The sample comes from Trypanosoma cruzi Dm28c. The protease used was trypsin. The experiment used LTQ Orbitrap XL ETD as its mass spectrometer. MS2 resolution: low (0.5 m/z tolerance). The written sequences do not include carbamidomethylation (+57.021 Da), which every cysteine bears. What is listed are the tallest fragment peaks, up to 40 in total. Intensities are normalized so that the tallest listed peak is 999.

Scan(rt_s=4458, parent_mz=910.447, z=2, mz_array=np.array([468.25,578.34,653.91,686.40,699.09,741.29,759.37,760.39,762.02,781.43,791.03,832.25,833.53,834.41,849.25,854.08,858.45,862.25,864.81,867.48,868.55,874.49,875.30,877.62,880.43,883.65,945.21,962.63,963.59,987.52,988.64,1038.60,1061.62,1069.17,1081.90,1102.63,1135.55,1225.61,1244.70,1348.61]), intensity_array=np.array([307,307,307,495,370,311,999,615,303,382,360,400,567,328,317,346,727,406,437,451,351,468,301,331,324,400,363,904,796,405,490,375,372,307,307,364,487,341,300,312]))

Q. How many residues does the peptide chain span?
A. The peptide has 15 residues.

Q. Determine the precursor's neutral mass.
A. 1818.879 Da, from (m/z − 1.00728) × 2.

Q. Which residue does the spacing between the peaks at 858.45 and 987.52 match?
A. Spacing 129.07 -> glutamate (E), residue mass 129.04.

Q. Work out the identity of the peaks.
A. 759.37 is b6 | 962.63 is y8 | 858.45 is b7 | 760.39 is b6+i | 833.53 is y7 | 686.40 is y6 | 987.52 is b8 | 1061.62 is y9 | 834.41 is y7+i | 1348.61 is b11 | 468.25 is b4 | 578.34 is b5-H2O

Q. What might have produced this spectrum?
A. (pyro)-QEVQQYVEFLTNPNK
Match probability: 99%

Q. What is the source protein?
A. AAA+ ATPase domain-containing protein (C3747_2g580, A0A2V2XKY0), residues 97 to 111; number of other genes with the same peptide: 4.

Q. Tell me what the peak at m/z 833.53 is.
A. The ion y7 gives the peak at m/z 833.53; it corresponds to the last 7 residues (FLTNPNK), charge 1+.